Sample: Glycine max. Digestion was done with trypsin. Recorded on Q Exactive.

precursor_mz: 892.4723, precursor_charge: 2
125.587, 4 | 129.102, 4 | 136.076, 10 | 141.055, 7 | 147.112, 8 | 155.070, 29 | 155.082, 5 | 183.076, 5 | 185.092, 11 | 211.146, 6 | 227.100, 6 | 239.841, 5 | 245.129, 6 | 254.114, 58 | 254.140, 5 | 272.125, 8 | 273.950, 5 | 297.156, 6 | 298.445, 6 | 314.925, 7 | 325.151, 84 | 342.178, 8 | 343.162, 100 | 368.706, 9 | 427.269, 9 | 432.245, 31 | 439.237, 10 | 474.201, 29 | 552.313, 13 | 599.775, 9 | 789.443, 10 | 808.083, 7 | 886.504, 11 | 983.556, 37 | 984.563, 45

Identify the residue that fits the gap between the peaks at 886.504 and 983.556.
Here the gap is 97.052, a match for proline (P) with its residue mass of 97.053.

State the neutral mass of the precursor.
Evaluating 2 × (m/z − 1.00728) gives 1782.930 Da.

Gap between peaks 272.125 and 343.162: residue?
With a residue mass of 71.037, alanine (A) matches the gap of 71.037.

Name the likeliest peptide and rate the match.
[Acetyl]-AASAMVLDPPPFLPSTK
How sure: 99%
Competing matches: none

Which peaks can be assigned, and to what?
[(343.16, "b4"), (325.15, "b4-H2O"), (254.11, "b3-H2O"), (984.56, "y9 isotope"), (983.56, "y9"), (432.25, "y4"), (474.20, "b5"), (185.09, "b2"), (886.50, "y8"), (789.44, "y7"), (439.24, "internal PPPF"), (342.18, "internal PPF"), (272.13, "b3"), (147.11, "y1"), (245.13, "internal PF"), (129.10, "y1-H2O")]